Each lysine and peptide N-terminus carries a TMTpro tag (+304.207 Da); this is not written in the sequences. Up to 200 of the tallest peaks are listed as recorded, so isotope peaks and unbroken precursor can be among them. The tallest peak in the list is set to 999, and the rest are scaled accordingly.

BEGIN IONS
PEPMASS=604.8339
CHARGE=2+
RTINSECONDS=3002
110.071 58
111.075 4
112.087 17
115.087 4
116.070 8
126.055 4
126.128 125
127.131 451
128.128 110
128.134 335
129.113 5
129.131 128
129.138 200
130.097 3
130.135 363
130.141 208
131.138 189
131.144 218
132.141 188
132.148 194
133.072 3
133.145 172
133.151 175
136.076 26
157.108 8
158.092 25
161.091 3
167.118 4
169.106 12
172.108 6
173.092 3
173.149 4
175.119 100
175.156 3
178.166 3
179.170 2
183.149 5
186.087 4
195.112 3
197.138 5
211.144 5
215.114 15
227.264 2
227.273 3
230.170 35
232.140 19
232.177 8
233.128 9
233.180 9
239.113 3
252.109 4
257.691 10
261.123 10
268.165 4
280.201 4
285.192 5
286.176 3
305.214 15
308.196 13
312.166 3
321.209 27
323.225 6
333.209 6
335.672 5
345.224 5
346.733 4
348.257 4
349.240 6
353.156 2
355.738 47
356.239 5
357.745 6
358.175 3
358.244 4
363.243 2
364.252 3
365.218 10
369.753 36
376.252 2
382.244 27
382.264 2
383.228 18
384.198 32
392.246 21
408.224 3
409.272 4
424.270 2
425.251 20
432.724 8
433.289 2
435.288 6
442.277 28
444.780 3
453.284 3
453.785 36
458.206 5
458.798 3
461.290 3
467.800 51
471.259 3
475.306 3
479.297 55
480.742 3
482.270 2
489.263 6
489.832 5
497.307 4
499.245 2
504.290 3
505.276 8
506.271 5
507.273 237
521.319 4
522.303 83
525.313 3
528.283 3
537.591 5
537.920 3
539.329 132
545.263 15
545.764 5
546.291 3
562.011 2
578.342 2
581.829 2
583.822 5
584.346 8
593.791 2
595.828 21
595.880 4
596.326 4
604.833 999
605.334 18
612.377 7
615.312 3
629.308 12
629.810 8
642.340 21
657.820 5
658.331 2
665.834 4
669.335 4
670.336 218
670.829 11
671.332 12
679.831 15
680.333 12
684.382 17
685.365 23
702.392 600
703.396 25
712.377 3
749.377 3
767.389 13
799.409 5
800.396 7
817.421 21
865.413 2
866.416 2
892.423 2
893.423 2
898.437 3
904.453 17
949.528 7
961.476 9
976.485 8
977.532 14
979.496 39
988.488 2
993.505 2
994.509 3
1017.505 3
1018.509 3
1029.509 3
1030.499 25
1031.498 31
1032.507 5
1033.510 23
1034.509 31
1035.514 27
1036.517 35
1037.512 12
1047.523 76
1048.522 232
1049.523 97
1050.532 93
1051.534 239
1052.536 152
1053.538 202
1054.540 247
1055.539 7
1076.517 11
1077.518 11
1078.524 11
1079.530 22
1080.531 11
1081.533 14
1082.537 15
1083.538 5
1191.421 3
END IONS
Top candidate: SDYPPLGR, 0.99
PTMs: only the fixed ones
Molecular formula: C48[13C]7H86N12[15N]2O16
Precursor error: +0.9 ppm
Bonds covered: 7 of 7
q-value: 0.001
Order taken from the database: none
Fragment matches:
- 604.83: parent++
- 702.39: y6
- 127.13: reporter ion
- 130.14: reporter ion
- 128.13: reporter ion
- 507.27: b2
- 131.14: reporter ion
- 670.34: b3
- 130.14: reporter ion
- 129.14: reporter ion
- 132.15: reporter ion
- 131.14: reporter ion
- 132.14: reporter ion
- 133.15: reporter ion
- 133.15: reporter ion
- 539.33: y5
- 129.13: reporter ion
- 126.13: reporter ion
- 128.13: reporter ion
- 175.12: y1
- 522.30: y5-NH3
- 442.28: y4
- 136.08: immonium Y
- 703.40: y6 13C
- 158.09: y1-NH3
- 685.37: y6-NH3
- 392.25: b1
- 642.34: a3
- 817.42: y7
- 595.83: parent-H2O++
- 425.25: y4-NH3
- 232.14: y2
- 605.33: parent++ 13C
- 112.09: immonium R-NH3
- 215.11: y2-NH3
- 305.21: intact tag
- 977.53: b6
- 767.39: b4
- 308.20: internal PPL
- 365.22: internal PPLG
- 261.12: internal YP
- 233.13: internal YP-CO
- 157.11: y1-H2O
- 800.40: y7-NH3
- 949.53: a6
- 489.26: b2-H2O
- 183.15: internal PL-CO
- 345.22: y3
- 211.14: internal PL
- 129.11: immonium R
- 799.41: y7-H2O
- 268.17: internal PLG
- 167.12: internal PP-CO
- 596.33: parent-H2O++ 13C
- 364.25: a1
- 471.26: internal YPPL
- 749.38: b4-H2O
- 358.18: internal YPP
- 195.11: internal PP

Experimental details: The sample was sourced from Homo sapiens. Sample details: strain: SK-MEL-5; material: melanoma cells. Proteins were subjected to digestion with trypsin. Acquired on Orbitrap Exploris 480 with HCD.